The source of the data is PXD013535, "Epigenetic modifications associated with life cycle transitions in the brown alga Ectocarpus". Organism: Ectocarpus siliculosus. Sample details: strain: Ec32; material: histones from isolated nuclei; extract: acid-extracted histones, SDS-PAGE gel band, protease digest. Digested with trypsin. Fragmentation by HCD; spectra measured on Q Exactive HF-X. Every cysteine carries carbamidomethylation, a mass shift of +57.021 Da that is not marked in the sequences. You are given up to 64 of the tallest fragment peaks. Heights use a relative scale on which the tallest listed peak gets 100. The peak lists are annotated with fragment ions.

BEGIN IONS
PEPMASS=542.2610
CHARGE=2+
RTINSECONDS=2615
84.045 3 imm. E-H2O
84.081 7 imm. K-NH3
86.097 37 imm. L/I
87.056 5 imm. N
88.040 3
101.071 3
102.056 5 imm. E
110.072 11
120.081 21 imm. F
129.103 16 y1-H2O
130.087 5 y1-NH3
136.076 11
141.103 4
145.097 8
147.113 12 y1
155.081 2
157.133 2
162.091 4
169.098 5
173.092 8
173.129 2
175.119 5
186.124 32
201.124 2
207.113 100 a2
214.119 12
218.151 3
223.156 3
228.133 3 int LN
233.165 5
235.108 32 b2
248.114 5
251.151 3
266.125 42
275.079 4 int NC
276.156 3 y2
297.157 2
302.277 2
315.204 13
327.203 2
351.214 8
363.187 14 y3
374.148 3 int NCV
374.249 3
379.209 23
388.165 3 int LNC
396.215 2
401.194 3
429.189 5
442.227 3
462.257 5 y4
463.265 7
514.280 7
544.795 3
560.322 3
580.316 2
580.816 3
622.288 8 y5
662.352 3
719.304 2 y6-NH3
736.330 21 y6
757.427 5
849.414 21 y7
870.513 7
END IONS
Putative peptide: SFLNCVSEK
Reliability: 99%
PTMs: only the fixed ones
Elemental formula: C46H74N12O16S
Cleavages seen: 7 of 8
Measured neutral mass: 1082.507 Da